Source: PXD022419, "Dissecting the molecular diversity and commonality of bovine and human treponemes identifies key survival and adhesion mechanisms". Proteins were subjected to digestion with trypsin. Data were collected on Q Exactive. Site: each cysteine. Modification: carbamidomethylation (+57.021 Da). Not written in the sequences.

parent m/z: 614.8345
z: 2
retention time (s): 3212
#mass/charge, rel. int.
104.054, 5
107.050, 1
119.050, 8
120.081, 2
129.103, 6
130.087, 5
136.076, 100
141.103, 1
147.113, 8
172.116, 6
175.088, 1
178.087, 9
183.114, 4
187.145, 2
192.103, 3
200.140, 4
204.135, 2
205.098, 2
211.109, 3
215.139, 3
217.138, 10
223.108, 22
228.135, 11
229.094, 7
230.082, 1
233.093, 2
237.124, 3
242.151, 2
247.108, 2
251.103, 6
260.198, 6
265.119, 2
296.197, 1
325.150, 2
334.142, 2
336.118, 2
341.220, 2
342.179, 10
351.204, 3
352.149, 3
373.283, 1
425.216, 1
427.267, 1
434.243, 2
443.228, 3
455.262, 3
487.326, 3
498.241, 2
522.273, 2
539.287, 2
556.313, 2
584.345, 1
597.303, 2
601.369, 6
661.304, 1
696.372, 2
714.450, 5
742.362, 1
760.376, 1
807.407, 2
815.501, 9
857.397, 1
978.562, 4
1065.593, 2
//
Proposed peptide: YSYTLNNILK (0.99)
Modified residues: none | Chemical formula: C57H89N13O17 | Explained intensity: 73% | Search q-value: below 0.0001 | From protein: Lipoprotein (HMPREF9195_00144, A0AA87TG13) | Location: 113-122
Ion assignments: imm(Y) 136.08, a2 223.11, LN internal 228.14, LNN internal 342.18, y7 815.50, y1 147.11, NN internal 229.09, b2 251.10, y1-H2O 129.10, y5 601.37, y2 260.20, y6 714.45, y1-NH3 130.09, LN-CO internal 200.14, y8 978.56, LNNI internal 455.26, TLNN internal 443.23, TL internal 215.14, y4 487.33, SYT internal 352.15, YT-CO internal 237.12, y9 1065.59, SYT-H2O internal 334.14, YT internal 265.12, YT-H2O internal 247.11, TL-CO internal 187.15, NIL internal 341.22, b2-H2O 233.09, y5-NH3 584.35, y3 373.28